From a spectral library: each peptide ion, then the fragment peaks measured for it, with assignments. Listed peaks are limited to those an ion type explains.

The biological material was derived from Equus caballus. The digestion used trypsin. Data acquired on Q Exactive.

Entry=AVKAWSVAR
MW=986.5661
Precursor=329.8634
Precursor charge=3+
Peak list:
(101.1079,4) "imm(K)";
(112.0874,8) "imm(R-NH3)";
(141.1025,6) "b3-H2O++";
(143.1181,100) "a2";
(153.1023,5) "b2-H2O";
(157.1088,4) "y1-H2O";
(158.0926,28) "y1-NH3";
(159.0918,24) "imm(W)";
(159.1130,23) "internal-SV-CO";
(171.1131,19) "b2";
(175.1192,83) "y1";
(187.1079,15) "internal-SV";
(200.1396,6) "internal-KA";
(228.1711,9) "internal-VK";
(229.1298,34) "y2-NH3";
(246.1564,86) "y2";
(258.1244,11) "internal-AW";
(258.1455,4) "internal-SVA";
(299.2077,7) "b3";
(301.1591,4) "y5-NH3++";
(327.1461,5) "internal-AWS-H2O";
(328.1974,7) "y3-NH3";
(345.1562,5) "internal-AWS";
(345.2249,43) "y3";
(352.2342,6) "b4-H2O";
(370.2456,10) "b4";
(386.2190,8) "internal-KAW";
(400.2331,5) "y7-H2O++";
(400.7255,3) "y7-NH3++";
(409.2387,7) "y7++";
(414.2451,4) "y4-H2O";
(432.2572,57) "y4";
(473.2494,2) "internal-KAWS";
(485.2879,3) "internal-VKAW";
(618.3365,38) "y5";
(671.3574,3) "y6-H2O";
(689.3732,59) "y6"
P(correct): 99%

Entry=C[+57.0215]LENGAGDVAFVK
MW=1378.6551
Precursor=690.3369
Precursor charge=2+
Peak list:
(120.0813,100) "imm(F)";
(129.1027,88) "y1-H2O";
(130.0867,40) "y1-NH3";
(133.0434,10) "a1";
(147.1131,90) "y1";
(246.1816,57) "y2";
(385.1543,8) "b3-H2O";
(393.2503,66) "y3";
(464.2878,69) "y4";
(517.2079,8) "b4";
(563.3566,46) "y5";
(678.3835,7) "y6";
(735.4036,28) "y7";
(806.4416,10) "y8";
(817.3140,14) "b8";
(863.4614,39) "y9"
P(correct): 99%

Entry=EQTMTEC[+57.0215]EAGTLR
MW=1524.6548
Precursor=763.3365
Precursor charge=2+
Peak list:
(102.0556,25) "a1";
(129.0662,73) "internal-AG";
(175.1192,86) "y1";
(205.1005,18) "internal-TM-CO";
(233.0955,20) "internal-TM";
(240.0982,85) "b2-H2O";
(241.0819,21) "b2-NH3";
(258.1084,33) "b2";
(341.1459,84) "b3-H2O";
(359.1565,20) "b3";
(446.2718,24) "y4";
(517.3102,39) "y5";
(646.3525,20) "y6";
(806.3832,65) "y7";
(917.4124,24) "y8-H2O";
(935.4268,38) "y8";
(1036.4738,100) "y9";
(1167.5183,36) "y10";
(1268.5648,42) "y11"
P(correct): 99%

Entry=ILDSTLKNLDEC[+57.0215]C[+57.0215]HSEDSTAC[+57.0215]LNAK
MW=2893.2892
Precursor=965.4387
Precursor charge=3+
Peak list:
(110.0719,70) "imm(H)";
(129.1027,100) "y1-H2O";
(130.0867,40) "y1-NH3";
(133.0434,51) "imm(C(cam))";
(147.1132,48) "y1";
(199.1809,91) "a2";
(200.1395,13) "y2-H2O";
(201.1238,11) "y2-NH3";
(218.1504,43) "y2";
(227.1758,42) "b2";
(228.1349,18) "internal-NL";
(229.1191,16) "internal-LD";
(232.0747,6) "internal-AC[+57.0215]";
(242.1864,12) "internal-LK";
(274.1219,10) "internal-C[+57.0215]L";
(286.1039,31) "internal-DST-H2O";
(304.1144,17) "internal-DST";
(315.1665,28) "y3-NH3";
(332.1934,57) "y3";
(342.2032,31) "b3";
(388.1655,9) "internal-C[+57.0215]LN";
(417.1989,17) "internal-LDST";
(445.2802,18) "y4";
(512.2726,23) "b5-H2O";
(530.2828,13) "b5";
(605.3068,20) "y5";
(666.7997,6) "y12++";
(676.3412,10) "y6";
(864.4279,23) "y8";
(979.4516,11) "y9";
(1053.9248,9) "y18-NH3++";
(1062.4220,15) "y18++";
(1108.4897,10) "y10";
(1126.4714,14) "y19++";
(1137.0013,10) "b20-NH3++";
(1195.5293,23) "y11";
(1332.5837,9) "y12"
P(correct): 99%